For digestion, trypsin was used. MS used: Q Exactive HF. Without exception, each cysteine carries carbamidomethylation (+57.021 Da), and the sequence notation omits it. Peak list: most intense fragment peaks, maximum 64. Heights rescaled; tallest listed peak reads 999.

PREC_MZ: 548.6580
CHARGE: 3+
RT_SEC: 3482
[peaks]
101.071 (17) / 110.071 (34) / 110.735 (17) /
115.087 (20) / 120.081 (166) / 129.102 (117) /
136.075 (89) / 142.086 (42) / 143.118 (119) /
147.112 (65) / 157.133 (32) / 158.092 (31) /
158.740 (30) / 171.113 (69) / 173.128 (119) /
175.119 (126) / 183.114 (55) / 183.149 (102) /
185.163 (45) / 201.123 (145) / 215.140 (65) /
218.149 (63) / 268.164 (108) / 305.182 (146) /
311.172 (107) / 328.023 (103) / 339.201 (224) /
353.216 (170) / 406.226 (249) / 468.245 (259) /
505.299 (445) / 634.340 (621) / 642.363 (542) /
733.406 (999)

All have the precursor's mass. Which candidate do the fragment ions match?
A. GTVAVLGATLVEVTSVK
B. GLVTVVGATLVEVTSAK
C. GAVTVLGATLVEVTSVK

It's B: GLVTVVGATLVEVTSAK. Matched b and y ions by option: 1 for A, 8 for B and 1 for C.

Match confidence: 99%
Peak labels: 147.112 is y1, 218.149 is y2, 305.182 is y3, 406.226 is y4, 505.299 is y5, 634.340 is y6, 733.406 is y7, 171.113 is b2, 129.102 is y1-18, 201.123 is y2-17, 353.216 is b4-18, 143.118 is a2, 215.140 is internal TL